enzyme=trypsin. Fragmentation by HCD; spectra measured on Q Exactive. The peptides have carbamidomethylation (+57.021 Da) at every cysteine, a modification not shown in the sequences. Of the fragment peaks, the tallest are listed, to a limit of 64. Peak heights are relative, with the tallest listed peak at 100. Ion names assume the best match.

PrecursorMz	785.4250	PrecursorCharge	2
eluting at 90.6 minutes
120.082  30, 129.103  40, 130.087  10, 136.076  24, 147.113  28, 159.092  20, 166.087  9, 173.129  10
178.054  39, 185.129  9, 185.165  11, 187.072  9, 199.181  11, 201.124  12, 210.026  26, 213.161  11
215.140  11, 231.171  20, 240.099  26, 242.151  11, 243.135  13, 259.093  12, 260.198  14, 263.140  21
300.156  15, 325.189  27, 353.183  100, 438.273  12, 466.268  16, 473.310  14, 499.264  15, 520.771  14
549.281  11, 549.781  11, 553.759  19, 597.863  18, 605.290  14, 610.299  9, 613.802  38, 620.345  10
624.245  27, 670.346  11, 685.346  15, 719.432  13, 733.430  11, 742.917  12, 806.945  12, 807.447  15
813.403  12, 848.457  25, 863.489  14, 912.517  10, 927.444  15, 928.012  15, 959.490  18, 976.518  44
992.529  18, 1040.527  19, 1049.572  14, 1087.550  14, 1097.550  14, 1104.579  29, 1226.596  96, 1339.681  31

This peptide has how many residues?
It has 13 residues.

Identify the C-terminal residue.
It is lysine (K).

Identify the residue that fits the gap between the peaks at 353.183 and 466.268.
The spacing comes out at 113.085. That corresponds to leucine or isoleucine (L/I), residue mass 113.084.

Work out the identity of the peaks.
| m/z | ion |
|---|---|
| 147.113 | y1 |
| 260.198 | y2 |
| 473.310 | y4 |
| 620.345 | y5 |
| 733.430 | y6 |
| 848.457 | y7 |
| 976.518 | y8 |
| 1104.579 | y9 |
| 240.099 | b2 |
| 353.183 | b3 |
| 466.268 | b4 |
| 129.103 | y1-H2O |
| 130.087 | y1-NH3 |
| 912.517 | y8-CH4SO |
| 959.490 | y8-NH3 |
| 1087.550 | y9-NH3 |
| 325.189 | a3 |
| 438.273 | a4 |

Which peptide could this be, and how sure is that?
[Gln->pyro-Glu]-QQLLQQDLM[Oxidation]NVLK
Assignment confidence: confident

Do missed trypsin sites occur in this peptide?
Count: 0.

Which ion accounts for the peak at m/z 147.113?
For m/z 147.113, the assignment is y1: the last residue (K), charge 1+.